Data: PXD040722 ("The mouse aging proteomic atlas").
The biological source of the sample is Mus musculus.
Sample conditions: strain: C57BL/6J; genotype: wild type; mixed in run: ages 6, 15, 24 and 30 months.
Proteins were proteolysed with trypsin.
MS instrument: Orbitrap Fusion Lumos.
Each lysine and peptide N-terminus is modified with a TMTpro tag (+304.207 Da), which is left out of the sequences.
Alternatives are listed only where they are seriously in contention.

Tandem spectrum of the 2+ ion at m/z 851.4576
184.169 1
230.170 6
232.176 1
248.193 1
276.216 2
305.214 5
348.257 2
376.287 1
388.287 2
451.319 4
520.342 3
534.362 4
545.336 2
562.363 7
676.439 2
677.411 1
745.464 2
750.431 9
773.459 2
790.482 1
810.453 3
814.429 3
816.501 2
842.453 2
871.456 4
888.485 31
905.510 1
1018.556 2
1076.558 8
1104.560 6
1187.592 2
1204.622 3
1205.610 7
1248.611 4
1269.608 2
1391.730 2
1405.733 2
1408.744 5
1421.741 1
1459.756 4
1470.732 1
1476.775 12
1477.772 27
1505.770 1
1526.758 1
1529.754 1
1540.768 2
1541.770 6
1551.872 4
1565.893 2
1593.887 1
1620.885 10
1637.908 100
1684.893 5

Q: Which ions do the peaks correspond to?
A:
  451.319 y1+ +K
  814.429 y4+ +SEM(+15.99)
  562.363 b2+ +TR
  773.459 b4+ +PN
  888.485 b5+ +D
  1104.560 b7+ +SE
  750.431 y4-CH4SO+
  545.336 b2-NH3+
  871.456 b5-NH3+
  1187.592 b8-CH4SO+
  534.362 a2+
  745.464 a4+
  1076.558 a7+
  842.453 p-H2O++
  305.214 tag ion

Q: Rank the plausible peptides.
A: TRPNDSEM(+15.99)K
Confidence: 0.99